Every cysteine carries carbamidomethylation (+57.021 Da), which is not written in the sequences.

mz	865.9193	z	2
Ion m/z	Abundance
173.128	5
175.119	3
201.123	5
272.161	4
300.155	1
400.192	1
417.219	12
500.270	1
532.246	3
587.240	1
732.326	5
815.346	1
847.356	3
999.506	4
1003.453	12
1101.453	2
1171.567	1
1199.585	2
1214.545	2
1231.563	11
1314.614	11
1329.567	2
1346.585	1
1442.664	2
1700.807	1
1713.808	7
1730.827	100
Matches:
#1 SLALDIDRDAEDQNR [firm]
Mods: none | Calculated monoisotopic mass: 1729.8231 Da | Explained intensity: 94% | Cleavages seen: 11 of 14 | Order not shown by the fragments: S1-L2, I6-D7, A10-E11
Fragment assignments: 173.128 [a2], 175.119 [y1], 201.123 [b2], 272.161 [b3], 300.155 [ALD internal], 400.192 [y3-NH3], 417.219 [y3], 500.270 [b5], 532.246 [y4], 732.326 [y6], 847.356 [y7], 999.506 [b9], 1003.453 [y8], 1101.453 [y9-NH3], 1199.585 [b11], 1214.545 [y10-NH3], 1231.563 [y10], 1314.614 [b12], 1329.567 [y11-NH3], 1346.585 [y11], 1442.664 [b13], 1730.827 [precursor]

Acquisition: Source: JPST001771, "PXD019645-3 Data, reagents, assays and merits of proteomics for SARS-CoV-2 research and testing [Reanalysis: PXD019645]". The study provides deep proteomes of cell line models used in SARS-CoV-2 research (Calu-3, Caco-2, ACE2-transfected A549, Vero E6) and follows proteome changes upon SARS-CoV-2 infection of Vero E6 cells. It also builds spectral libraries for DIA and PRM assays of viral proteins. Sample conditions: material: cells. Enzymatic digestion was performed using trypsin. The measurements were made on Orbitrap Fusion Lumos.